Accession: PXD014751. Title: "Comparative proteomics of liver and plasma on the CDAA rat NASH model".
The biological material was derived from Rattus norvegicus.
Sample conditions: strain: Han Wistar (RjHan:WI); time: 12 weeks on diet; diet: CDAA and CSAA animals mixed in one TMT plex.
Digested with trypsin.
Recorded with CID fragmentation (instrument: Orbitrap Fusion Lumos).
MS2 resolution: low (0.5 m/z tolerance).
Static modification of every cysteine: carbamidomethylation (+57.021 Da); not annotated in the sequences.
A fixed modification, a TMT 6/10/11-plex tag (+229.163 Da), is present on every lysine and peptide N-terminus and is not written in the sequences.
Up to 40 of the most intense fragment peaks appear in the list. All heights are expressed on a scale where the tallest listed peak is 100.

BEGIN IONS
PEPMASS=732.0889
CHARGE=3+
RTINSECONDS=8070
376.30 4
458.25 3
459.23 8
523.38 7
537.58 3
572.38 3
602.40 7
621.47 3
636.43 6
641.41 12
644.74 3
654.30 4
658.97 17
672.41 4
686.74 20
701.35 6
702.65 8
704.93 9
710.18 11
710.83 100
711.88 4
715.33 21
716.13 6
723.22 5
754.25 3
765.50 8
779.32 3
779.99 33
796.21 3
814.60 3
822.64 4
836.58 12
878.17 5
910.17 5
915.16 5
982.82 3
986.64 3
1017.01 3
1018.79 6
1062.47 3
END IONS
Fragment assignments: 376.30: y1 +K, 523.38: y2 +M[Oxidation], 636.43: y3 +I, 765.50: y4 +E, 602.40: b6(2+), 658.97: b7(2+) +L, 779.99: b9(2+) +LE, 836.58: b10(2+) +I, 715.33: b8(2+) or b2
Candidate: QKTEEELLEIM[Oxidation]K, very high
Mods: oxidation on M11
Calculated mass: 2193.2535 Da
Bonds covered: 6 of 11
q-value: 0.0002
Species: Rattus norvegicus
Measured neutral mass: 2193.245 Da